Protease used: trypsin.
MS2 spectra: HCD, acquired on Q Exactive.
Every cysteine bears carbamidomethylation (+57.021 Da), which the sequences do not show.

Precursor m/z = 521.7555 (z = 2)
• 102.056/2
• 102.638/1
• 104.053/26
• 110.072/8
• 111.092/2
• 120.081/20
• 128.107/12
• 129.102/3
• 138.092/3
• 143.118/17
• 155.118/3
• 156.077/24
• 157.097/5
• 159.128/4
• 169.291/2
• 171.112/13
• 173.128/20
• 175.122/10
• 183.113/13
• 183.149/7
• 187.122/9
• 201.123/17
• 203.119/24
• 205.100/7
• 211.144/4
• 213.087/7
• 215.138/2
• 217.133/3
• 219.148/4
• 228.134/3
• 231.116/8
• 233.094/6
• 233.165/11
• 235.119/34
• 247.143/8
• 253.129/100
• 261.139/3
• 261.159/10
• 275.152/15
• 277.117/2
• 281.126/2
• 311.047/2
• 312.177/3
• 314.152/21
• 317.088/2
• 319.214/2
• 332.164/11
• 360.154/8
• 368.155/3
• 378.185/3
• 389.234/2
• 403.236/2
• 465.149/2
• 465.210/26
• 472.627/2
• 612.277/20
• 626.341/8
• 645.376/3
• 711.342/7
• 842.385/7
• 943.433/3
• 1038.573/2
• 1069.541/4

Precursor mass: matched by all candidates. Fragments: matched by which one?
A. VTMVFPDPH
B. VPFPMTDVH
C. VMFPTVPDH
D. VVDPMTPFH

VTMVFPDPH, option A.

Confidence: secure
Fragment matches:
ion	m/z
y1 +H	156.077
y2 +P	253.129
y3 +D	368.155
y4 +P	465.210
y5 +F	612.277
y6 +V	711.342
y7 +M	842.385
y8 +T	943.433
b2 +VT	201.123
b3 +M	332.164
y2-H2O	235.119
b2-H2O	183.113
b3-H2O	314.152
a2	173.128
int MV-CO	203.119
int TM-CO	205.100
int PD	213.087
int VF-CO	219.148
int MV	231.116
int TM	233.094
int VF	247.143
int FPD	360.154
int MVF	378.185
imm. M	104.053
imm. H	110.072
imm. F	120.081